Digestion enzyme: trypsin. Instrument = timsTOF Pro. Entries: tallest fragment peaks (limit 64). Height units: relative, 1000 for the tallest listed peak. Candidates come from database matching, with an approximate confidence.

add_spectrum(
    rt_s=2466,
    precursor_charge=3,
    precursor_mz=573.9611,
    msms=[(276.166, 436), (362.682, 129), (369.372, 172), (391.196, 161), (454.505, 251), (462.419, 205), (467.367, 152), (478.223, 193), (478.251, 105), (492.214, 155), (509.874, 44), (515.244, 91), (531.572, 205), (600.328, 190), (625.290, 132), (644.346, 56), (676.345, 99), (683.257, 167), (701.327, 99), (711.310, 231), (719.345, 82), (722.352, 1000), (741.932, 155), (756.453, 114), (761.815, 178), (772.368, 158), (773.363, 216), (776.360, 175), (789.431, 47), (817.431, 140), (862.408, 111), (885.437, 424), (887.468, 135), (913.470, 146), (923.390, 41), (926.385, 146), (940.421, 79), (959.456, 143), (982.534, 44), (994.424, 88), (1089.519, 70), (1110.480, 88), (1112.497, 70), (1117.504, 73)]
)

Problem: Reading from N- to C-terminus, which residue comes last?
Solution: R, arginine.

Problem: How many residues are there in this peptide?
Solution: Number of residues: 15.

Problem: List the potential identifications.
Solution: KVDGDWALIPFSDTR, probability 0.99

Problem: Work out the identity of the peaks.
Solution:
  276.166 y(2)
  391.196 y(3)
  478.223 y(4)
  515.244 b(5)
  625.290 y(5)
  701.327 b(6)
  722.352 y(6)
  772.368 b(7)
  817.431 y(7)-H2O
  885.437 b(8)

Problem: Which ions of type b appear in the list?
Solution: b5, b6, b7 and b8.

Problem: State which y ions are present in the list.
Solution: y2, y3, y4, y5 and y6.

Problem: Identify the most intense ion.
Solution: You are looking at y(6) at m/z 722.352, which corresponds to the last 6 residues (PFSDTR), charge 1+.